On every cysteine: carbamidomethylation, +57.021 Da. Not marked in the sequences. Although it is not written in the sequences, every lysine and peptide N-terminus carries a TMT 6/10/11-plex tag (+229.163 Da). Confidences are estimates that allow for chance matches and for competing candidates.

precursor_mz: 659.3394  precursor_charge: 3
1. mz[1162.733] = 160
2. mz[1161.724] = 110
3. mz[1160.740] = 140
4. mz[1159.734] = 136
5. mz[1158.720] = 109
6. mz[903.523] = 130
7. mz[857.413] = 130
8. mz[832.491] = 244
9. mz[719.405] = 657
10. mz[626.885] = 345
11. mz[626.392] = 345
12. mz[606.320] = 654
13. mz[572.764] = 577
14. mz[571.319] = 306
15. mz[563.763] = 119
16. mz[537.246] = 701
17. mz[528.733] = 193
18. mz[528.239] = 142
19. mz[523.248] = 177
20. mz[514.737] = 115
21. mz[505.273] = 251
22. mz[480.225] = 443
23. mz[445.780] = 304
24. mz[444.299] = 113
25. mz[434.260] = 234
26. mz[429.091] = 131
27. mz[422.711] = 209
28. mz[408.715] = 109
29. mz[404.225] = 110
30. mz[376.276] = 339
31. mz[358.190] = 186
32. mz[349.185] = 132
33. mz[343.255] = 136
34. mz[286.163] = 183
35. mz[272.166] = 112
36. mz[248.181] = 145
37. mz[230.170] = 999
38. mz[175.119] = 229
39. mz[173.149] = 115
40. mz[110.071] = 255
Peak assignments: y1 +R (175.119) | y4 +AAS (404.225) | y5 +T (505.273) | y6 +T (606.320) | y7 +I (719.405) | y8 +L (832.491) | y9 +A (903.523) | b2 +GF (434.260) | b3 +H (571.319) | b3++ (286.163) | b5++ +SG (358.190) | b6++ +E (422.711) | b7++ +D (480.225) | b8++ +N (537.246) | b9++ +A (572.764) | b5-H2O++ (349.185) | b8-H2O++ (528.239) | b8-NH3++ (528.733) | b9-H2O++ (563.763) | Imm-H (110.071) | intact tag (230.170)
Interpretation: GFHSGEDNALITTAASR
Chance of being right: 0.99
Next best: none in contention
Calculated mass: 1974.9962 Da | Backbone bonds with an ion: 12 of 16 | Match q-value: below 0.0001 | Measured neutral mass: 1974.996 Da | Order not fixed by the main ion series: G1-F2, S4-G5, A14-S16

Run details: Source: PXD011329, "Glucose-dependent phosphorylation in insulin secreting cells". Sample source (organism): Rattus norvegicus. Enzyme: trypsin. Note that the instrument was LTQ Orbitrap Elite.